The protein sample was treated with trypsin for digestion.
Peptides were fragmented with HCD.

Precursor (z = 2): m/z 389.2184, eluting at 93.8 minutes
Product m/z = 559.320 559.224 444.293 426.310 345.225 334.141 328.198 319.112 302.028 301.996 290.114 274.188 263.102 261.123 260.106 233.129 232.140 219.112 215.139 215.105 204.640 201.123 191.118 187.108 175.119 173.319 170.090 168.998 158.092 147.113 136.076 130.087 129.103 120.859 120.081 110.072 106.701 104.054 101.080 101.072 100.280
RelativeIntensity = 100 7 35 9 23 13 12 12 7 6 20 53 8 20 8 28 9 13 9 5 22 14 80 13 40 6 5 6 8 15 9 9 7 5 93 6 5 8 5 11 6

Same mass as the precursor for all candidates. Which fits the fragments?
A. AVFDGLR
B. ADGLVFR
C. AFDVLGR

AFDVLGR, listed as C. A count of matched b and y ions gives 2 for A, 1 for B and 7 for C.

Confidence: 0.98
Assigned peaks: y1 175.119, y2 232.140, y3 345.225, y4 444.293, y5 559.320, b2 219.112, b3 334.141, y1-17 158.092, y3-17 328.198, a2 191.118, int FD 263.102, imm. F 120.081